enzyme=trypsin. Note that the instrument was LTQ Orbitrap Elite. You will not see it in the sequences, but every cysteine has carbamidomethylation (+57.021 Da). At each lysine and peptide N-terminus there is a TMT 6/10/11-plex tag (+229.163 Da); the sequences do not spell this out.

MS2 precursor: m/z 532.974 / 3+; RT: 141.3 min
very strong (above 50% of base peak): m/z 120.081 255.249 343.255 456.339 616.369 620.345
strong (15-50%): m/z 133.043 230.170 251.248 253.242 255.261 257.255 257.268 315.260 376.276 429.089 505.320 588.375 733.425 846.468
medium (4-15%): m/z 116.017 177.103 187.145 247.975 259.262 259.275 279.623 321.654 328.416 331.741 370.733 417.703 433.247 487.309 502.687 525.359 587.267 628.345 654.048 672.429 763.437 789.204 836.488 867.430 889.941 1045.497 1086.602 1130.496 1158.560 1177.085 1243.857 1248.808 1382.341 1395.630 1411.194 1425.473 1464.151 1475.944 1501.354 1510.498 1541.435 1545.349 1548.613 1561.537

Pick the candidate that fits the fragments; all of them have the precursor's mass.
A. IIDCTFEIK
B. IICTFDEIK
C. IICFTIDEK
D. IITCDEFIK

Option C, IICFTIDEK. Matched b and y fragment ions: 3 for A, 5 for B, 8 for C and 3 for D.

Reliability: confident
What each peak is: b2 (456.339), y3 (620.345), b3 (616.369), imm(F) (120.081), b1 (343.255), y1 (376.276), tag ion (230.170), y2 (505.320), imm(C(cam)) (133.043), a1 (315.260), a3 (588.375), b5-H2O (846.468), y4 (733.425), b4 (763.437), y2-H2O (487.309)